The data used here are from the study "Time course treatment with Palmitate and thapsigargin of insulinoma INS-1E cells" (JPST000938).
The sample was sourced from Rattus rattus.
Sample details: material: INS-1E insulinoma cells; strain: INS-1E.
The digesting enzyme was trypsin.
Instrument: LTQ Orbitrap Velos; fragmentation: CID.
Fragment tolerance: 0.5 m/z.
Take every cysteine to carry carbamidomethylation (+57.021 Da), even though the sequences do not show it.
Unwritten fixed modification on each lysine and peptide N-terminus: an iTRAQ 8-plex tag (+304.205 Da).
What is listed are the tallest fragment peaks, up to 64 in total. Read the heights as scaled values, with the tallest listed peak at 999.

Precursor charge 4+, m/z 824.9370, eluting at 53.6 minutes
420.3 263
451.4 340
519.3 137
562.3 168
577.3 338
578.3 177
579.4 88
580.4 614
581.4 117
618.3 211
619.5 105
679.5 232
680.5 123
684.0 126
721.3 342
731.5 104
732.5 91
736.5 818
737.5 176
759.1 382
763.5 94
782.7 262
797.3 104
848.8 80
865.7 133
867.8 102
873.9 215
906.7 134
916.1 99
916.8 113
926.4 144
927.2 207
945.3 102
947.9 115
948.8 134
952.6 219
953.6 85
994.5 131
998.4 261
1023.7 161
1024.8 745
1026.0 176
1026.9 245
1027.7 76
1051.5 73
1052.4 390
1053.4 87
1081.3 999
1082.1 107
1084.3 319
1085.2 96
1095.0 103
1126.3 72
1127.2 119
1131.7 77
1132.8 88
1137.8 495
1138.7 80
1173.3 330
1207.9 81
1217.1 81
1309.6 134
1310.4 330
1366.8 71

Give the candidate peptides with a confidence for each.
ARIPFYGSYTEM(+15.99)DPVIIASEGVEK, probability 99%

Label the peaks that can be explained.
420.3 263 unknown
451.4 340 y1
519.3 137 unknown
562.3 168 unknown
577.3 338 unknown
578.3 177 unknown
579.4 88 unknown
580.4 614 y2
581.4 117 y2 isotope
618.3 211 unknown
619.5 105 unknown
679.5 232 y3
680.5 123 unknown
684.0 126 unknown
721.3 342 unknown
731.5 104 unknown
732.5 91 unknown
736.5 818 y4
737.5 176 y4 isotope
759.1 382 unknown
763.5 94 unknown
782.7 262 unknown
797.3 104 unknown
848.8 80 unknown
865.7 133 y5
867.8 102 unknown
873.9 215 unknown
906.7 134 unknown
916.1 99 unknown
916.8 113 unknown
926.4 144 b13++
927.2 207 unknown
945.3 102 unknown
947.9 115 unknown
948.8 134 unknown
952.6 219 y6
953.6 85 y6 isotope
994.5 131 unknown
998.4 261 unknown
1023.7 161 y7
1024.8 745 b15++
1026.0 176 unknown
1026.9 245 unknown
1027.7 76 unknown
1051.5 73 y16++
1052.4 390 unknown
1053.4 87 unknown
1081.3 999 b16++
1082.1 107 unknown
1084.3 319 unknown
1085.2 96 unknown
1095.0 103 unknown
1126.3 72 unknown
1127.2 119 unknown
1131.7 77 unknown
1132.8 88 unknown
1137.8 495 b17++
1138.7 80 unknown
1173.3 330 b18++
1207.9 81 unknown
1217.1 81 b19++
1309.6 134 b21++
1310.4 330 unknown
1366.8 71 unknown

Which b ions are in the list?
b13, b15, b16, b17, b18, b19 and b21.

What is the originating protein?
Signal recognition particle subunit SRP54 (Srp54, Q6AYB5, Rattus norvegicus), residues 155 to 178.